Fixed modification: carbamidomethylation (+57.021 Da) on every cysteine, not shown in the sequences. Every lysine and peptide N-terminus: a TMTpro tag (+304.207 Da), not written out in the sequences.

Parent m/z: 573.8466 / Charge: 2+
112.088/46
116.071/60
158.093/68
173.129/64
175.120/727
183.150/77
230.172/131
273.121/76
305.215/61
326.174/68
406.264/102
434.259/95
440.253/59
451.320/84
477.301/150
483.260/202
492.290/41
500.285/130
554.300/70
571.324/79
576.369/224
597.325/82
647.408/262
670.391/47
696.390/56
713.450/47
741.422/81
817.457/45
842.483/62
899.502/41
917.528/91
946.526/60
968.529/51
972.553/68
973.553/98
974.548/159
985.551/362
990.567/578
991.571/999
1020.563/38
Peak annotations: 112.09 (immonium R-NH3) | 158.09 (y1-NH3) | 175.12 (y1) | 273.12 (y2-NH3) | 305.22 (intact tag) | 326.17 (internal PLD) | 406.26 (b1) | 477.30 (b2) | 483.26 (y4-NH3) | 500.29 (y4) | 554.30 (y5-NH3) | 571.32 (y5) | 576.37 (b3) | 647.41 (b4) | 670.39 (y6) | 741.42 (y7)
Rank 1: TAVAPLDR
Confidence: 0.99
Mods: only the fixed ones; Molecular formula: C44[13C]7H88N12[15N]2O15; Calculated mass: 1145.6729 Da; Precursor mass error: +5.0 ppm; Explained intensity: 41%; Bond coverage: 5 of 7; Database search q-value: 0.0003; Organism: Mus musculus

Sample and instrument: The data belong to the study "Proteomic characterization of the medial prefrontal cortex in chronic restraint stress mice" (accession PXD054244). Sampled organism(s): Mus musculus. Experimental condition: material: medial prefrontal cortex. Digest: trypsin. The data come from Orbitrap Fusion Lumos.